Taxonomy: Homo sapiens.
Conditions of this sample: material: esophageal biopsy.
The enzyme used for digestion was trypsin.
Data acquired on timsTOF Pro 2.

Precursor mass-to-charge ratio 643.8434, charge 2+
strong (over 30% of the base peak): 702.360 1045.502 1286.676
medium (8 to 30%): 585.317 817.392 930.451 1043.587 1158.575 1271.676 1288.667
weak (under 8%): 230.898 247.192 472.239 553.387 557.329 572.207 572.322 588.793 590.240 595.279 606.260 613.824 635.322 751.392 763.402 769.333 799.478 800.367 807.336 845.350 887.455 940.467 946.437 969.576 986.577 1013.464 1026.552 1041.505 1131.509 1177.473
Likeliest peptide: KIDIDPEETVK (prob. 99%)
Error: -3.3 ppm | Intensity explained: 60% | Bonds covered: 6 of 10 | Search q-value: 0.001 | From protein: UV excision repair protein RAD23 homolog B (RAD23B, P54727) | Residues: 14-24 | Protein's organism: Homo sapiens | Measured neutral mass: 1285.672 Da | Specificity: one end was not made by the enzyme | Stretches of unproven order: D3-I4, P6-E8, V10-K11
Fragment ions: y6 702.360, y7 817.392, y9 1045.502, y10 1158.575, b5 585.317, b8 940.467, b9 1041.505, y7-NH3 800.367, a5 557.329, prec-NH3++ 635.322, prec 1286.676